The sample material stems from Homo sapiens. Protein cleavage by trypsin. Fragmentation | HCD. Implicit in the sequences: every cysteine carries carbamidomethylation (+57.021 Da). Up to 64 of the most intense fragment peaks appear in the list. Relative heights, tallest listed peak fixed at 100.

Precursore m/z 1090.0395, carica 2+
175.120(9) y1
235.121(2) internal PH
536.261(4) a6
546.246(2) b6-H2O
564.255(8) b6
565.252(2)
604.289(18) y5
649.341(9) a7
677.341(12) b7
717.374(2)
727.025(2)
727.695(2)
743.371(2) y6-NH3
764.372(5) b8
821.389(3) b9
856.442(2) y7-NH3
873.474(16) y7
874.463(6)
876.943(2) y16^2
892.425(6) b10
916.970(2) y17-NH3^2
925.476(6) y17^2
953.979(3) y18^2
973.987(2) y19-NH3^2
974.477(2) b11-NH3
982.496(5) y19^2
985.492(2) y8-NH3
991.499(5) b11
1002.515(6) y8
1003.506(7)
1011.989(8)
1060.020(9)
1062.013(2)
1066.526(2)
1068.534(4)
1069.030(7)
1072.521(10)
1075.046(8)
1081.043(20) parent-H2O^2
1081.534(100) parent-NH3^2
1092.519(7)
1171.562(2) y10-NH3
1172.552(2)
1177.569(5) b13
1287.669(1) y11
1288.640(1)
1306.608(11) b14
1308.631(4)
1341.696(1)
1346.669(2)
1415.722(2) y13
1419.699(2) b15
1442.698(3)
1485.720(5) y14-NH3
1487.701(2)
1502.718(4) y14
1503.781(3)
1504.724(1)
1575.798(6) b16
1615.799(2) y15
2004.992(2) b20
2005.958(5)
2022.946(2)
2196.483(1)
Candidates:
* SQGGPHLSGAVGEEIRPSMNR - 99%
Calculated mass: 2178.0600 Da
Intensity explained: 73%
Protein match: GRB2-related adapter protein 2 (GRAP2, O75791)
Residues: 164-184
Species: Homo sapiens
Neutral mass: 2178.064 Da